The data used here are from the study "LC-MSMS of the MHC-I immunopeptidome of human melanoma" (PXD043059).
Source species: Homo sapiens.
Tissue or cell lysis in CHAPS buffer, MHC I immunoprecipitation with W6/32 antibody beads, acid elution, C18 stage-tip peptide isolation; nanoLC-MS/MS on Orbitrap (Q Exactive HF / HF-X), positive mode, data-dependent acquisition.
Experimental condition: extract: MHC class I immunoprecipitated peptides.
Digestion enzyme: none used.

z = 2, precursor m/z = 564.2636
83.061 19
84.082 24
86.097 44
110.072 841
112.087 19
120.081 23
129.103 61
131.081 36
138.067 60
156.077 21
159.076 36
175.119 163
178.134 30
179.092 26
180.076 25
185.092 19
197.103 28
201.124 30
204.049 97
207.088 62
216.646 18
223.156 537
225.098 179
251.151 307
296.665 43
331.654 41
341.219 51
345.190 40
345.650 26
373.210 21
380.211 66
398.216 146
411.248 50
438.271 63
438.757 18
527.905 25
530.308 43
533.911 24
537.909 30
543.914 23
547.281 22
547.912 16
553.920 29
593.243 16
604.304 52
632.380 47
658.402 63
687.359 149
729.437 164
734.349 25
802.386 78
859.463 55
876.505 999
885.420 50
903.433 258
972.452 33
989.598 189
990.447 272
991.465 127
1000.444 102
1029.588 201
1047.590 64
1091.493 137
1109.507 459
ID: HSTDFEVHR
Certainty: confident, 99%
Also possible: none close
Elemental formula: C48H70N16O16; Calculated monoisotopic mass: 1126.5156 Da; Precursor error: -2.6 ppm; Matched intensity: 28%; Backbone bonds with an ion: 5 of 8; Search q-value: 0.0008; Organism: Homo sapiens; Observed mass: 1126.513 Da; Order not fixed by the main ion series: H1-S2, F5-E6, V7-H8
Fragment annotation: imm. H (110.072), imm. R-NH3 (112.087), imm. F (120.081), y1 (175.119), a2 (197.103), b2-H2O (207.088), b2 (225.098), y3 (411.248), y5 (687.359), y6 (802.386), y7-H2O (885.420), y7 (903.433), y8-H2O (972.452)
Likely also present: HIFAKVQQR (2+), giving b2 (251.151), y4 (530.308), y5 (658.402), y6 (729.437), y7 (876.505)